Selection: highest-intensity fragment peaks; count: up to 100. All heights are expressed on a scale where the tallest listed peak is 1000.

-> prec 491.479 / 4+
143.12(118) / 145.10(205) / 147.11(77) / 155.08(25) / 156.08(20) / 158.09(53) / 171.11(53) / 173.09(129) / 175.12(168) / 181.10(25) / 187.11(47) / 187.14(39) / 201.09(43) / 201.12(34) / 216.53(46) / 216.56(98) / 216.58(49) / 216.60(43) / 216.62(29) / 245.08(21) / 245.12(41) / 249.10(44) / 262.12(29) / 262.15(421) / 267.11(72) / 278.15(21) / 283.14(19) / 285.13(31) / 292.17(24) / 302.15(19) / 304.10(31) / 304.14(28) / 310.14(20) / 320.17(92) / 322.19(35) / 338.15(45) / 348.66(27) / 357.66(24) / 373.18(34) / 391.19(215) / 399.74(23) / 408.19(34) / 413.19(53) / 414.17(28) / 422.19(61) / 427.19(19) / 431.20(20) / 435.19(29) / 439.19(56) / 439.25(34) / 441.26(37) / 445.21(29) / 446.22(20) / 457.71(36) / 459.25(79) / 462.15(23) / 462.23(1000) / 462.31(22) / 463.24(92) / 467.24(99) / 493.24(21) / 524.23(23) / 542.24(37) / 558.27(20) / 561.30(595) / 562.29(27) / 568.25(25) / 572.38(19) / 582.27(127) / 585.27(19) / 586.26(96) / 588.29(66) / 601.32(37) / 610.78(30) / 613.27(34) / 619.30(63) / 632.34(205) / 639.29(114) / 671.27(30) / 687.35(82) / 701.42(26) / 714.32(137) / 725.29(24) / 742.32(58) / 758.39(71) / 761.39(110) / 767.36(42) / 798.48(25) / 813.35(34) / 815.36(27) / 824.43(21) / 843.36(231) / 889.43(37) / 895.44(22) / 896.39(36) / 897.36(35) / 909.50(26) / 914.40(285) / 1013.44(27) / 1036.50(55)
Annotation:
- 158.09: y1-17
- 175.12: y1
- 292.17: a2
- 320.17: b2
- 322.19: y2
- 459.25: y3
- 467.24: b3
- 582.27: b4
- 588.29: y4
- 610.78: y11-17^2
- 619.30: y11^2
- 639.29: b5
- 758.39: y6
Assignment: RYFDGSGGNNHAVEHFR
Certainty: 99%
Modifications: none | Matched intensity: 14% | Bond coverage: 10 of 16 | Order taken from the database: R1-Y2, G7-H11, A12-V13
Apparently also in the isolation window: TAEHFQEAVAESR, charge 3, m/z 492.24; its peaks: b2 173.09, y2 262.15, y3 391.19, b4 439.19, y4 462.23, y5 561.30, b5 586.26, y6 632.34, b6 714.32, b7 843.36, y8 889.43, b8 914.40, y9 1036.50

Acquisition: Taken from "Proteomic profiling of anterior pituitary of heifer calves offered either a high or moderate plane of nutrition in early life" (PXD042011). Sample source (organism): Bos taurus. Experimental condition: material: anterior pituitary; time: 21 weeks of age. The proteins underwent trypsin digestion. The peptide ions were fragmented by HCD; the mass spectrometer was Q Exactive HF.